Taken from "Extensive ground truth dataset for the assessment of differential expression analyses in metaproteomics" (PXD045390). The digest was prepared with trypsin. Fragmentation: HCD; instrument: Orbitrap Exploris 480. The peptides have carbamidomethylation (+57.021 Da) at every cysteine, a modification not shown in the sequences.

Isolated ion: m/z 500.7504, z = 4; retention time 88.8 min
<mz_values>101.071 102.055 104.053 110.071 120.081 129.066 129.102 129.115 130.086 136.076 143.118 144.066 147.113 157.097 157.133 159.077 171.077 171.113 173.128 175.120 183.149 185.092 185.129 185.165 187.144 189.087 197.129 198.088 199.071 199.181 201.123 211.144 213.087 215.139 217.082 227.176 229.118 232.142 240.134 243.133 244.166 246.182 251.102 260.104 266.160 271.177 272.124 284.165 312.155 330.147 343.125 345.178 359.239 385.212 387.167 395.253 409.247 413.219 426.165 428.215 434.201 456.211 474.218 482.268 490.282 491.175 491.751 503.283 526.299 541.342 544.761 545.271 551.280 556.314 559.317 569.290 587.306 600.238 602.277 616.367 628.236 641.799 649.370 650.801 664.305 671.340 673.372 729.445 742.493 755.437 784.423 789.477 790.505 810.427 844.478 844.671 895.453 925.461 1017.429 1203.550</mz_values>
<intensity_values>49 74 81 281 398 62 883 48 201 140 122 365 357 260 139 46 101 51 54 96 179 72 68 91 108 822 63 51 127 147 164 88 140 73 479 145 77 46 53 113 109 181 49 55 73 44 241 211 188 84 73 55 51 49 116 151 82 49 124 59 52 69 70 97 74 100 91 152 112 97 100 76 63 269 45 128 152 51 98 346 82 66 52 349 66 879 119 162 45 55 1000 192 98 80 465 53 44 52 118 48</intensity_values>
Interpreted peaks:
* 147.113 = y1+ +K
* 413.219 = y3+ +EH
* 526.299 = y4+ +L
* 673.372 = y5+ +F
* 810.427 = y6+ +H
* 925.461 = y7+ +D
* 544.761 = y8++ +Y
* 1203.550 = y9+ +D
* 602.277 = y9++
* 650.801 = y10++ +P
* 434.201 = y10+++
* 227.176 = b2+ +IL
* 587.306 = b6+
* 664.305 = b12++
* 129.102 = y1-H2O+
* 130.086 = y1-NH3+
* 266.160 = y2-H2O+
* 641.799 = y10-H2O++
* 569.290 = b6-H2O+
* 199.181 = a2+
* 345.178 = internal SSGL
* 491.175 = internal PDYD
* 628.236 = internal PDYDH
* 102.055 = immonium E
* 110.071 = immonium H
* 120.081 = immonium F
* 136.076 = immonium Y
Proposed peptide: ILESSGLPDYDHFLEHK
Match probability: 99%
Modified residues: none | Explained intensity: 29% | Bonds covered: 11 of 16 | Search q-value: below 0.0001 | Precursor neutral mass: 1998.972 Da
Likely interfering peptide: GVDILADAVK, 2+, precursor 500.79. Ions: b2+ 157.097, y2+ 246.182, b3+ 272.124, b4+ 385.212, y5+ 503.283, y6+ 616.367, y8+ 844.478